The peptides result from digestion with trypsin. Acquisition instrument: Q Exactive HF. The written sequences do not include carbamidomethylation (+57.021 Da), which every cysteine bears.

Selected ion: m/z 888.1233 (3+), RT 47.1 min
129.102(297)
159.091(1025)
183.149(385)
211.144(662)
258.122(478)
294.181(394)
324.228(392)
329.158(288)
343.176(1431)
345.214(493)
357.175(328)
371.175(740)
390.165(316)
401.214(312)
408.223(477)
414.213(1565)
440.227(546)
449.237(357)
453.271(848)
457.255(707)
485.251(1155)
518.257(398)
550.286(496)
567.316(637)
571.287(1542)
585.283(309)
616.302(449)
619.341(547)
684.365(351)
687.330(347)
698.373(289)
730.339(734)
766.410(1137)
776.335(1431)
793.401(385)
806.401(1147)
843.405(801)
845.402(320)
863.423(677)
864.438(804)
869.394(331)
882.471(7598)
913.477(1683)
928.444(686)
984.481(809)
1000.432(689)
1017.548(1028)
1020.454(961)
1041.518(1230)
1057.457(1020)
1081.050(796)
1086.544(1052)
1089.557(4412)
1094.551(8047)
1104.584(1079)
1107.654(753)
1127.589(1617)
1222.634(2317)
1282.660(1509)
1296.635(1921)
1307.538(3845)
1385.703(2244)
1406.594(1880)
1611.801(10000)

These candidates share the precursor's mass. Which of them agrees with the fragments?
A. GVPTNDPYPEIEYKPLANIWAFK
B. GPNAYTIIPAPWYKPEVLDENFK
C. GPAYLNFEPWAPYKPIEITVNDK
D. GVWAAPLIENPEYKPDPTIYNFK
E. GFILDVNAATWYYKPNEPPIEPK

Answer: D

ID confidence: 0.99
Annotation: 129.102 = a2, 159.091 = immonium W, 183.149 = internal PL-CO, 211.144 = internal PL, 258.122 = internal WA, 294.181 = y2, 324.228 = internal PLI, 329.158 = internal WAA, 343.176 = b3, 357.175 = internal IEN, 390.165 = internal PEY, 408.223 = y3, 414.213 = b4, 453.271 = internal PLIE, 457.255 = a5, 485.251 = b5, 518.257 = internal PEYK, 567.316 = internal PLIEN, 571.287 = y4, 684.365 = y5, 687.330 = internal PDPTIY, 730.339 = internal PEYKPD, 806.401 = y13 2+, 863.423 = y14 2+, 882.471 = y7, 984.481 = y16 2+, 1081.050 = y18-NH3 2+, 1089.557 = y18 2+, 1094.551 = y9, 1222.634 = y10, 1385.703 = y11, 1611.801 = y13